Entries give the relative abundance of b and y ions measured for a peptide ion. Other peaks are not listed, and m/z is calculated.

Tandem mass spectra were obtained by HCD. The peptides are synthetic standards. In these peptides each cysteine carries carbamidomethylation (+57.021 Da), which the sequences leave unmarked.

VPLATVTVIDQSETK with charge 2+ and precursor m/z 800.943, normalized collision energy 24
147.113 [0.050][y1] 197.128 [0.238][b2] 248.160 [0.123][y2] 310.213 [0.209][b3] 377.203 [0.039][y3] 381.250 [0.320][b4] 464.235 [0.070][y4] 482.297 [0.295][b5]
581.366 [0.244][b6] 592.294 [0.155][y5] 682.413 [0.138][b7] 707.321 [0.224][y6] 751.409 [1.000][y14 2+] 781.482 [0.122][b8] 820.405 [0.413][y7] 894.566 [0.074][b9]
919.473 [0.299][y8] 1009.593 [0.073][b10] 1020.521 [0.989][y9] 1119.589 [0.421][y10] 1137.651 [0.021][b11] 1220.637 [0.619][y11] 1224.683 [0.016][b12] 1291.674 [0.424][y12]
1353.726 [0.018][b13] 1404.758 [0.268][y13] 1501.811 [0.044][y14]

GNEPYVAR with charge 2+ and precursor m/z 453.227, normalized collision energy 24
172.072 [0.324][b2] 175.119 [0.040][y1] 246.156 [0.163][y2] 254.648 [0.018][y4 2+] 301.114 [0.160][b3] 303.174 [0.260][y5 2+] 345.224 [0.078][y3] 367.695 [0.029][y6 2+]
508.288 [0.198][y4] 605.341 [1.000][y5] 734.383 [0.159][y6]

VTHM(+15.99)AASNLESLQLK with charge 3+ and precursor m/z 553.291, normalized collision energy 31
147.113 [0.098][y1] 201.123 [0.072][b2] 243.112 [0.003][b4 2+] 251.173 [0.007][y4 2+] 260.197 [0.214][y2] 278.631 [0.041][b5 2+] 294.689 [0.019][y5 2+] 314.150 [0.052][b6 2+]
338.182 [0.065][b3] 357.666 [0.043][b7 2+] 359.211 [0.003][y6 2+] 388.255 [0.155][y3] 414.687 [0.112][b8 2+] 415.753 [0.020][y7 2+] 471.229 [0.107][b9 2+] 485.218 [0.088][b4]
501.340 [0.167][y4] 535.750 [0.009][b10 2+] 556.255 [0.156][b5] 579.266 [0.009][b11 2+] 588.372 [1.000][y5] 627.292 [0.277][b6] 635.808 [0.004][b12 2+] 714.324 [0.096][b7]
717.414 [0.742][y6] 779.898 [0.004][y14 2+] 828.367 [0.380][b8] 830.498 [0.134][y7] 941.451 [0.061][b9] 944.541 [0.031][y8] 1031.573 [0.021][y9] 1070.494 [0.006][b10]

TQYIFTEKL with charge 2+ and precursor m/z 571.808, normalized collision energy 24
132.102 [0.026][y1] 230.114 [0.677][b2] 260.197 [0.056][y2] 389.239 [0.026][y3] 393.177 [0.164][b3] 490.287 [0.084][y4] 506.261 [0.101][b4] 521.284 [0.031][y8 2+]
637.356 [0.231][y5] 653.329 [0.024][b5] 750.440 [0.229][y6] 754.377 [0.013][b6] 883.420 [0.020][b7] 913.503 [1.000][y7] 1011.515 [0.009][b8] 1041.562 [0.011][y8]

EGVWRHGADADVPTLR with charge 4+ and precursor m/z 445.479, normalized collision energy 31
175.119 [0.231][y1] 187.071 [0.098][b2] 243.655 [0.445][y4 2+] 286.140 [0.026][b3] 288.203 [0.100][y2] 383.193 [0.017][b6 2+] 389.251 [0.418][y3] 411.704 [0.055][b7 2+]
447.222 [0.061][b8 2+] 486.303 [0.911][y4] 504.736 [0.230][b9 2+] 540.255 [0.103][b10 2+] 597.768 [1.000][b11 2+] 654.344 [0.017][y12 2+] 765.379 [0.055][b6] 1008.465 [0.027][b9]
1194.529 [0.042][b11]

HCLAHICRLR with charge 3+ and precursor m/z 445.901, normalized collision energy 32
175.119 [0.316][y1] 288.203 [0.032][y2] 298.097 [0.119][b2] 310.142 [0.056][b5 2+] 411.181 [0.015][b3] 427.743 [0.120][y6 2+] 463.261 [0.133][y7 2+] 482.218 [0.107][b4]
519.803 [0.362][y8 2+] 524.750 [0.023][b8 2+] 581.292 [0.010][b9 2+] 599.818 [1.000][y9 2+] 604.335 [0.044][y4] 619.277 [0.047][b5] 717.419 [0.029][y5] 854.478 [0.012][y6]
925.515 [0.013][y7]

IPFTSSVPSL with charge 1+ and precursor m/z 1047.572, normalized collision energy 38
211.144 [0.884][b2] 219.134 [0.234][y2] 316.187 [1.000][y3] 358.213 [0.423][b3] 459.260 [0.453][b4] 546.292 [0.137][b5] 633.324 [0.115][b6]

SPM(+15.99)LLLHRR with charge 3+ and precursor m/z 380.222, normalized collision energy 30
175.119 [0.623][y1] 185.092 [0.143][b2] 234.643 [0.027][y3 2+] 291.185 [0.151][y4 2+] 347.727 [0.315][y5 2+] 404.269 [1.000][y6 2+] 468.279 [0.082][y3] 477.787 [0.652][y7 2+]
482.773 [0.020][b8 2+] 526.313 [0.229][y8 2+] 581.363 [0.022][y4] 694.447 [0.019][y5]

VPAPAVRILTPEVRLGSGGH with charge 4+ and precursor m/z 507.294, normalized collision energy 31
156.077 [0.096][y1] 197.128 [0.056][b2] 213.098 [0.008][y2] 268.166 [0.021][b3] 270.120 [0.002][y3] 336.846 [0.005][y10 3+] 357.152 [0.003][y4] 391.717 [0.165][y8 2+]
402.758 [0.003][b8 2+] 414.173 [0.006][y5] 436.255 [0.006][b5] 504.765 [0.052][y10 2+] 527.257 [0.008][y6] 530.974 [0.009][y15 3+] 535.324 [0.007][b6] 554.653 [0.030][y16 3+]
587.004 [1.000][y17 3+] 610.683 [0.381][y18 3+] 643.034 [0.256][y19 3+] 683.358 [0.004][y7] 746.423 [0.002][y14 2+] 782.427 [0.005][y8] 795.957 [0.002][y15 2+] 831.476 [0.011][y16 2+]
880.002 [0.101][y17 2+] 915.521 [0.018][y18 2+] 1008.522 [0.010][y10] 1109.570 [0.003][y11]

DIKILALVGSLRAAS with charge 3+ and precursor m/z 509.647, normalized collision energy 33
106.050 [0.037][y1] 177.087 [0.008][y2] 229.118 [0.009][b2] 302.674 [0.011][y6 2+] 327.713 [0.010][b6 2+] 331.185 [0.006][y7 2+] 357.213 [0.025][b3] 380.719 [0.018][y8 2+]
384.255 [0.008][b7 2+] 404.225 [0.053][y4] 433.789 [0.004][b8 2+] 470.297 [0.062][b4] 517.309 [0.083][y5] 529.322 [0.004][y11 2+] 583.381 [0.051][b5] 604.341 [0.167][y6]
640.408 [0.008][b12 2+] 649.911 [0.004][y13 2+] 654.419 [0.315][b6] 661.363 [1.000][y7] 675.927 [0.009][b13 2+] 711.446 [0.007][b14 2+] 760.431 [0.184][y8] 767.503 [0.256][b7]
866.571 [0.007][b8] 873.515 [0.010][y9] 923.592 [0.005][b9] 1057.636 [0.003][y11]